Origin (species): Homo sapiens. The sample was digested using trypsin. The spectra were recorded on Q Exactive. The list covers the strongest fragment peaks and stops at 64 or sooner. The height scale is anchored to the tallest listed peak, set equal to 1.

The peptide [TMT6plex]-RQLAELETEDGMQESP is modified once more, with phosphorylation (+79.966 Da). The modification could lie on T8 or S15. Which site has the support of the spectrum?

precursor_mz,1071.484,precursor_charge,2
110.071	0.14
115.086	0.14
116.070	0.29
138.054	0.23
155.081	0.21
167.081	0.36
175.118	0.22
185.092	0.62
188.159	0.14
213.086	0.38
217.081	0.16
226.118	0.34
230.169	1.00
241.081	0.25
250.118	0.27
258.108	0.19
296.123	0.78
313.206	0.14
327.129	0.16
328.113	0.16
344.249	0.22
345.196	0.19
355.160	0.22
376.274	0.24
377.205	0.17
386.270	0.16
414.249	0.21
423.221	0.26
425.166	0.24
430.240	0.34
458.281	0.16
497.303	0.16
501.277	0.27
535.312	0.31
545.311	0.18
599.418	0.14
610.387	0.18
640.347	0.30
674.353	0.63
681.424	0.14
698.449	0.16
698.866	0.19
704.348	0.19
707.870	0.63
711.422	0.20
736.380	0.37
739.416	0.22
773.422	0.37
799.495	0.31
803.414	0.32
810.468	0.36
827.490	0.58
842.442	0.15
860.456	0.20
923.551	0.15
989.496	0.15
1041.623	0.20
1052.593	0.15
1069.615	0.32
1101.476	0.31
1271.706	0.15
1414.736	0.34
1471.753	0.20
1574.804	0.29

The position is S15, as in [TMT6plex]-RQLAELETEDGMQES[Phospho]P. b10++ at 707.870, b11++ at 736.380 and b10+ at 1414.736 can be matched with the modification on S15, but not with it on T8.

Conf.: confident, 99%
Peaks accounted for: {"116.070": "y1+", "386.270": "b1+", "698.449": "b4+", "827.490": "b5+", "1069.615": "b7+", "1414.736": "b10+", "707.870": "b10++", "1471.753": "b11+", "736.380": "b11++", "185.092": "y2-H3PO4+", "497.303": "b2-NH3+", "610.387": "b3-NH3+", "681.424": "b4-NH3+", "810.468": "b5-NH3+", "923.551": "b6-NH3+", "1052.593": "b7-NH3+", "698.866": "b10-H2O++", "599.418": "a3+", "799.495": "a5+", "1041.623": "a7+", "230.169": "whole tag"}